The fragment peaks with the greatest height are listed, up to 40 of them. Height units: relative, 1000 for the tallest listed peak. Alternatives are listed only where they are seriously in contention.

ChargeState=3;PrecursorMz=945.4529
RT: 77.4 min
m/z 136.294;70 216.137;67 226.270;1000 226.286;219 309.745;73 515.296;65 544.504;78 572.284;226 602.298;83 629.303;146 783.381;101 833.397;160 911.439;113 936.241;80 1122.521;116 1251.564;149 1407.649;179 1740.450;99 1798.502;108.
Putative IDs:
  ADQIFHAQGSATSLGVESTTGFGPPAC(+57.02)K, 0.90
Modifications: carbamidomethylation on C27
Explained intensity: 38%
Cleavages seen: 8 of 27
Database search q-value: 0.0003
Protein: Uncharacterized protein (CHLRE_06g301450v5, A0A2K3DR01)
Position in protein: 59-86
Observed mass: 2833.337 Da
Fragment ions: y5 at 572.28, y6 at 629.30, b7 at 783.38, y8 at 833.40, b8 at 911.44, y11 at 1122.52, y12 at 1251.56, y14 at 1407.65

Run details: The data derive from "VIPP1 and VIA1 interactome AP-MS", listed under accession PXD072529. Organisms in this study: Synechocystis sp. PCC 6803 and Chlamydomonas reinhardtii. The sample: extract: co-immunoprecipitation eluate, in-gel trypsin digest. Enzymatic digestion was performed using trypsin. Precursors were fragmented using HCD.